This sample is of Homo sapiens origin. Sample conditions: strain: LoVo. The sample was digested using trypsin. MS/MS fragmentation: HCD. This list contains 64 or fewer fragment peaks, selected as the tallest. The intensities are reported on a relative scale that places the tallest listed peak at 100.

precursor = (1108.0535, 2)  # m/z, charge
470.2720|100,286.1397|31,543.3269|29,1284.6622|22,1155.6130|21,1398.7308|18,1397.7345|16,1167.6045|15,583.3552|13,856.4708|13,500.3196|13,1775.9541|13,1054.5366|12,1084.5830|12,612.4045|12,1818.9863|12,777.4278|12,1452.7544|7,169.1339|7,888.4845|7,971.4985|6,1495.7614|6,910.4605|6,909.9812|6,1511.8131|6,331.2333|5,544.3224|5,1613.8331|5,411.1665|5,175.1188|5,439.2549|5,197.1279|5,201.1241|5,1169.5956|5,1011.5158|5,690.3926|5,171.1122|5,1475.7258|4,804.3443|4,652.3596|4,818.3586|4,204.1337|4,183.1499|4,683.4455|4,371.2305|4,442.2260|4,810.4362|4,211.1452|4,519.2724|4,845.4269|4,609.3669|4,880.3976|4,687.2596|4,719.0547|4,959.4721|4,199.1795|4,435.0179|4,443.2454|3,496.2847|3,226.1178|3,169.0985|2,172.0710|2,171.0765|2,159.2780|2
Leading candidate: DGN(deam)ASGTTLLEALDC(cam)ILPPTR (0.90)
Modifications: deamidation on N3 and carbamidomethylation on C15
Calculated monoisotopic mass: 2214.0838 Da
Bond coverage: 9 of 20
Observed mass: 2214.092 Da
Residues the ladder does not order: D1-L9, C15-I16, P18-T20
Assignments:
470.2720|100 [y4],286.1397|31 [?],543.3269|29 [?],1284.6622|22 [y11],1155.6130|21 [y10],1398.7308|18 [y12 13C],1397.7345|16 [y12],1167.6045|15 [?],583.3552|13 [y5],856.4708|13 [y7],500.3196|13 [?],1775.9541|13 [?],1054.5366|12 [?],1084.5830|12 [y9],612.4045|12 [?],1818.9863|12 [?],777.4278|12 [?],1452.7544|7 [?],169.1339|7 [?],888.4845|7 [?],971.4985|6 [y8],1495.7614|6 [?],910.4605|6 [?],909.9812|6 [?],1511.8131|6 [?],331.2333|5 [?],544.3224|5 [?],1613.8331|5 [?],411.1665|5 [?],175.1188|5 [y1],439.2549|5 [?],197.1279|5 [?],201.1241|5 [?],1169.5956|5 [?],1011.5158|5 [?],690.3926|5 [?],171.1122|5 [?],1475.7258|4 [?],804.3443|4 [?],652.3596|4 [?],818.3586|4 [b9],204.1337|4 [?],183.1499|4 [?],683.4455|4 [?],371.2305|4 [?],442.2260|4 [?],810.4362|4 [?],211.1452|4 [?],519.2724|4 [?],845.4269|4 [?],609.3669|4 [?],880.3976|4 [?],687.2596|4 [b8-H2O],719.0547|4 [?],959.4721|4 [?],199.1795|4 [?],435.0179|4 [?],443.2454|3 [?],496.2847|3 [?],226.1178|3 [?],169.0985|2 [?],172.0710|2 [?],171.0765|2 [?],159.2780|2 [?]